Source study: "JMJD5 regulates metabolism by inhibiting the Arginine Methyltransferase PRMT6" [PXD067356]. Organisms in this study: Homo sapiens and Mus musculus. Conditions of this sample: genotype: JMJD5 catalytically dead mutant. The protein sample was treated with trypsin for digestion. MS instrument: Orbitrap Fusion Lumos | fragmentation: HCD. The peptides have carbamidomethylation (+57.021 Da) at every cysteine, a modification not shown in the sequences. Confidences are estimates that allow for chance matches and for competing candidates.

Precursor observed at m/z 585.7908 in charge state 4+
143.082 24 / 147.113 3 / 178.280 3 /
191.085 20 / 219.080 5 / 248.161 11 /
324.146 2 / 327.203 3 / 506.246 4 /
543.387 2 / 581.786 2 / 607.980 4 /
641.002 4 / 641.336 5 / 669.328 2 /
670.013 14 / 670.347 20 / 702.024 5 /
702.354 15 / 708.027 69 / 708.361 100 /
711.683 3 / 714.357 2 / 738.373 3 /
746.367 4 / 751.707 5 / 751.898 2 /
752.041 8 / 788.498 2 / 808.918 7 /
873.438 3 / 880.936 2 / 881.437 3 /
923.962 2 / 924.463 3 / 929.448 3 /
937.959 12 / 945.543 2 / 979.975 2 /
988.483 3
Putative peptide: SMNSVTRNLYHRFIDEETK (0.99)
Modifications: none; Chemical formula: C100H158N30O33S; Theoretical neutral mass: 2339.1328 Da; Precursor error: +0.5 ppm; Bond coverage: 9 of 18; Protein match: SKA complex subunit 1 (SKA1, Q96BD8); Location: 185-203; Species: Homo sapiens; Precursor neutral mass: 2339.134 Da
Peak labels:
| m/z | ion |
|---|---|
| 147.113 | y1 |
| 248.161 | y2 |
| 506.246 | y4 |
| 669.328 | y10²⁺ |
| 607.980 | y14³⁺ |
| 641.002 | y15³⁺ |
| 670.013 | y16³⁺ |
| 708.027 | y17³⁺ |
| 751.707 | y18³⁺ |
| 219.080 | b2 |
| 191.085 | a2 |
| 641.336 | y15³⁺ isotope |
| 670.347 | y16³⁺ isotope |
| 708.361 | y17³⁺ isotope |
| 752.041 | y18³⁺ isotope |